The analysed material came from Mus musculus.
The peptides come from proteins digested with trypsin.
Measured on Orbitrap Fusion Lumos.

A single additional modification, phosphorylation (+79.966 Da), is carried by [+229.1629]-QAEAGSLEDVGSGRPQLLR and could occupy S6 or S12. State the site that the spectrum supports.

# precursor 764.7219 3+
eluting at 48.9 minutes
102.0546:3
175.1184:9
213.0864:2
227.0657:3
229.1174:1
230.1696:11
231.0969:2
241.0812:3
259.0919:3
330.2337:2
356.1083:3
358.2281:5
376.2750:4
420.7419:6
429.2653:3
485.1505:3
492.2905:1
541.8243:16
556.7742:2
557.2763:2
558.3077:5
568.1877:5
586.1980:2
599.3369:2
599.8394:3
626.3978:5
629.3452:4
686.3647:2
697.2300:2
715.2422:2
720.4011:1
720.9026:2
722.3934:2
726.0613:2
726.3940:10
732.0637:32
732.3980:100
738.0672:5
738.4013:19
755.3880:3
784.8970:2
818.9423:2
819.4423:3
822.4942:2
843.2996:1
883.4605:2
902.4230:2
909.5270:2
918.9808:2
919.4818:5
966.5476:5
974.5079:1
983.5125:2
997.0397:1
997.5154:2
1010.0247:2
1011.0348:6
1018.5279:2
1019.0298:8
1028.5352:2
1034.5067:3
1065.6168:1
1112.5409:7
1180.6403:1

Checked against y10(2+) at 541.8243, y11(2+) at 599.3369 and y13(2+) at 720.4011: S6 fits, no fit for S12. S6 carries the modification: [+229.1629]-QAEAGS[+79.9663]LEDVGSGRPQLLR.

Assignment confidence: 0.99
Fragment ions: immonium E (102.0546), y1 (175.1184), cleaved tag (230.1696), a1 (330.2337), b1 (358.2281), b2 (429.2653), y9(2+) (492.2905), y10(2+) (541.8243), b3 (558.3077), y11(2+) (599.3369), y5 (626.3978), b4 (629.3452), b5 (686.3647), y13(2+) (720.4011), y13(2+) 13C (720.9026), prec-H3PO4(3+) (732.0637), b6-H3PO4 (755.3880), b14-H3PO4(2+) (784.8970), y16-H3PO4(2+) (818.9423), y16-H3PO4(2+) 13C (819.4423), y7-NH3 (822.4942), y17-H3PO4(2+) (883.4605), y8-NH3 (909.5270), y18-H3PO4(2+) (918.9808), y9-NH3 (966.5476), b8-H3PO4 (997.5154), y10-NH3 (1065.6168), b9-H3PO4 (1112.5409), y11-NH3 (1180.6403)